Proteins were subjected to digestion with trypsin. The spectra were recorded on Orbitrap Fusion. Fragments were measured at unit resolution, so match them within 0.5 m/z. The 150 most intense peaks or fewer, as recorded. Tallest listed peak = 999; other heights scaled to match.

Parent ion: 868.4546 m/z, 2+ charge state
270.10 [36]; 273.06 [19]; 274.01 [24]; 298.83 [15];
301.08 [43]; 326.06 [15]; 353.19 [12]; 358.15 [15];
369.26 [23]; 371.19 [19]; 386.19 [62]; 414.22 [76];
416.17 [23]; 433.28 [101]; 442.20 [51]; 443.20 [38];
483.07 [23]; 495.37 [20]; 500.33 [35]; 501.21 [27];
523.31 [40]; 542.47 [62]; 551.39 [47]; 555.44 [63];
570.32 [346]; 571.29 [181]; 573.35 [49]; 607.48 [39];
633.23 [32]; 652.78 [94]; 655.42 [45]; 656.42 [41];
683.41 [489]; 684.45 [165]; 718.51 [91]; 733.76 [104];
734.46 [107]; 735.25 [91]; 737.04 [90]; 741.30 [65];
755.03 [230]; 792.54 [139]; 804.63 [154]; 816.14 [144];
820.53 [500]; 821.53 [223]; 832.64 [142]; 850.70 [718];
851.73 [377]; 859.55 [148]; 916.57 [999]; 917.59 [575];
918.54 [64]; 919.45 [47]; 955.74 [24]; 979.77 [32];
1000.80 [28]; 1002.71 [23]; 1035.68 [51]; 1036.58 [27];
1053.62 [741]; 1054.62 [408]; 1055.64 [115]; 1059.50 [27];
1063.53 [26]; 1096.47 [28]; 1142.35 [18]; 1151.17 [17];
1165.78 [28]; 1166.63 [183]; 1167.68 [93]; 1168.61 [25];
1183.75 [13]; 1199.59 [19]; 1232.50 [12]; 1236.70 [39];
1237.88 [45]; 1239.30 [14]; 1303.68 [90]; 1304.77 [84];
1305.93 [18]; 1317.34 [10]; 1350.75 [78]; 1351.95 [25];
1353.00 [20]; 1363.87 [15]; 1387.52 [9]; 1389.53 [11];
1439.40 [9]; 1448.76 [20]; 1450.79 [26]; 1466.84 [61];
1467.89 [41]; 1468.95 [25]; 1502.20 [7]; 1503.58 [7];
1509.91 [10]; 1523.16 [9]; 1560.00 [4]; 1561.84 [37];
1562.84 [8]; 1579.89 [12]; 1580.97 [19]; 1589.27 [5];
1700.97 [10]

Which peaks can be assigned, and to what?
270.10 b2, 369.26 y3-NH3, 386.19 y3, 433.28 b3, 500.33 y4, 542.47 a4, 570.32 b4, 571.29 y5, 652.78 y11++, 655.42 a5, 683.41 b5, 684.45 b5 isotope, 718.51 y6, 733.76 y12++, 792.54 a6, 820.53 b6, 821.53 b6 isotope, 859.55 parent-H2O++, 916.57 y8, 1035.68 y9-H2O, 1053.62 y9, 1054.62 y9 isotope, 1165.78 b9, 1166.63 y10, 1167.68 y10 isotope, 1236.70 b10, 1303.68 y11, 1304.77 y11 isotope, 1350.75 b11, 1448.76 y12-H2O, 1466.84 y12, 1467.89 y12 isotope

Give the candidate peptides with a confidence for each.
[Carbamidomethyl]-VIYHLHPTFANPNR
How sure: fairly confident
Competing matches: none

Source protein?
Transcription initiation factor TFIID subunit 14 (TAF14, P35189), residues 54 to 67.

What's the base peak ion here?
You are looking at y8 at m/z 916.57, which corresponds to the last 8 residues (PTFANPNR), charge 1+.

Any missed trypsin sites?
It has none.